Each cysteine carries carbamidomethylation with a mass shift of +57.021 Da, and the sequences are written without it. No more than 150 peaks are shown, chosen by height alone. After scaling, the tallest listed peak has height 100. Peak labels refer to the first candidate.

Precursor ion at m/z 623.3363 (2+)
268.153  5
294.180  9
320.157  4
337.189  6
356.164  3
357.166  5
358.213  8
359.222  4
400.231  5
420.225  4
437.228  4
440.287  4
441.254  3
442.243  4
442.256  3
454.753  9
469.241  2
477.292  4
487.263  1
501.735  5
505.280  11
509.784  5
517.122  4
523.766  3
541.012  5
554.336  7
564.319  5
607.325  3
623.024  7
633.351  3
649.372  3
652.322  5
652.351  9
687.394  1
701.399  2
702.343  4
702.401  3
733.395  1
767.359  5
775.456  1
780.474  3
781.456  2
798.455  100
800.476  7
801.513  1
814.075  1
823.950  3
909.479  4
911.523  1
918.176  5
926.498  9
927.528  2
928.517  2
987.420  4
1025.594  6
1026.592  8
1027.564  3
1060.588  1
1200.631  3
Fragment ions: y2 (294.180) | y3 (441.254) | y4 (554.336) | y5 (701.399) | y6 (798.455) | y7 (926.498) | y8 (1025.594) | b3 (320.157) | y7-NH3 (909.479) | int PFL (358.213) | int PFLF (505.280) | int PFLFF (652.351) | y8 iso1 (1026.592)
Best hit: GYVQPFLFFK - 99%
Modifications: none
Chemical formula: C65H88N12O13
Calculated mass: 1244.6594 Da
Precursor error: -1.1 ppm
Share of listed intensity explained: 52%
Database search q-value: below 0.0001
Protein's organism: Caulobacter vibrioides

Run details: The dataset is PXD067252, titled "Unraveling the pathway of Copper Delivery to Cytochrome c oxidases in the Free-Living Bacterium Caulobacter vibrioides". Origin (species): Caulobacter vibrioides NA1000. The sample: strain: NA1000; material: whole cells. Digested with trypsin. MS used: timsTOF Pro.